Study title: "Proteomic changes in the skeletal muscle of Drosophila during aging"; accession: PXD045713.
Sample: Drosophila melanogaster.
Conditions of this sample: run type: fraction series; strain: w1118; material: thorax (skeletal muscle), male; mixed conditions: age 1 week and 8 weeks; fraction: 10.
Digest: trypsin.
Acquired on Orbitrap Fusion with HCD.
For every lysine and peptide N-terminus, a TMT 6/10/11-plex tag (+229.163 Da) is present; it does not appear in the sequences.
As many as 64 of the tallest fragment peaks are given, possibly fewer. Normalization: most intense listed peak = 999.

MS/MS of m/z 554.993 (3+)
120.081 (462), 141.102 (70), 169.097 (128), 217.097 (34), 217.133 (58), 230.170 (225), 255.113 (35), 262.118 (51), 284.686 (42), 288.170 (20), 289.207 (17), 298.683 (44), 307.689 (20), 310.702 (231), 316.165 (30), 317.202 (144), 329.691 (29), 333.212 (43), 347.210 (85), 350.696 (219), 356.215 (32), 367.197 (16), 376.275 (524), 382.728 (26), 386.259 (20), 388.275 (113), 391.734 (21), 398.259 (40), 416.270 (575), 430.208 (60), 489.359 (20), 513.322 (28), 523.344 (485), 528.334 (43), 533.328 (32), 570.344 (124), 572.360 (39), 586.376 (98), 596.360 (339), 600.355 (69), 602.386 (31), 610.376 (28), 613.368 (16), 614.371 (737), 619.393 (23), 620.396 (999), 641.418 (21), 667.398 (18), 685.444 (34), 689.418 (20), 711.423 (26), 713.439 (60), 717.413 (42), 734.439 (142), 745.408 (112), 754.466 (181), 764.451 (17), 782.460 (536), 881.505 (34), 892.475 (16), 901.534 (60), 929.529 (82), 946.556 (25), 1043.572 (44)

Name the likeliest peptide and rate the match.
SVPTPAFNPFK
Probability: 99%

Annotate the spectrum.
immonium F 120.081
internal PA-28 141.102
internal PA 169.097
cleaved tag 230.170
internal FN 262.118
a(1) 289.207
y(3)^2 310.702
internal PAF 316.165
b(1) 317.202
internal PTPA 367.197
y(1) 376.275
a(2) 388.275
b(2)-18 398.259
b(2) 416.270
internal PAFN 430.208
b(3) 513.322
y(2) 523.344
a(4) 586.376
b(4)-18 596.360
y(3)-18 602.386
b(4) 614.371
y(3) 620.396
b(5) 711.423
y(4)-17 717.413
y(4) 734.439
a(6) 754.466
b(6)-18 764.451
b(6) 782.460
y(5) 881.505
a(7) 901.534
b(7) 929.529
b(8) 1043.572

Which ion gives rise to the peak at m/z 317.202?
Peak at m/z 317.202, assigned b(1): the first residue (S), charge 1+.

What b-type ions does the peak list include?
b1, b2, b3, b4, b5, b6, b7 and b8.

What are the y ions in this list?
y1, y2, y3, y4 and y5.

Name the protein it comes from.
Serine-arginine repetitive matrix 2/3/4, isoform F (Srrm234, A8JNI2), residues 913 to 923.